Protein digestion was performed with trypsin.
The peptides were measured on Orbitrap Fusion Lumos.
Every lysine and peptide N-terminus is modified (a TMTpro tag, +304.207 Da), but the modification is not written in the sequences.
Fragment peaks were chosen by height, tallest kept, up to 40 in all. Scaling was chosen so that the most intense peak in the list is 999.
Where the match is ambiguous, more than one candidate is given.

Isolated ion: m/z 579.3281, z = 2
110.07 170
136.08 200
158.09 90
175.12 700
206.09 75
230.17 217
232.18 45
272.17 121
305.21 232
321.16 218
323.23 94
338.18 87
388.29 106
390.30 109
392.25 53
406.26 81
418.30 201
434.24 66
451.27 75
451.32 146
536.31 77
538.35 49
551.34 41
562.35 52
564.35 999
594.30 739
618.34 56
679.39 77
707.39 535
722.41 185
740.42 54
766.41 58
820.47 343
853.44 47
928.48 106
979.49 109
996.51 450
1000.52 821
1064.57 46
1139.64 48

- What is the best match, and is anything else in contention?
  SSDILYR [high, 99%]

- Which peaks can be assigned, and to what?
  immonium Y at 136.08; y(1)-NH3 at 158.09; y(1) at 175.12; tag ion at 305.21; y(2)-NH3 at 321.16; y(2) at 338.18; b(1) at 392.25; y(3)-NH3 at 434.24; y(3) at 451.27; y(4) at 564.35; b(3) at 594.30; b(4) at 707.39; y(6) at 766.41; b(5) at 820.47

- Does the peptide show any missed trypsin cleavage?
  No site was missed.

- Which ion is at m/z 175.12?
  Peak m/z 175.12 -> y(1): the last residue (R), charge 1+.

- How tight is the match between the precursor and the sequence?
  With a calculated m/z of 579.3279, the error comes to +0.3 ppm.

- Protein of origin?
  Acyl-coenzyme A synthetase ACSM2, mitochondrial (Acsm2, Q8K0L3), residues 142 to 148.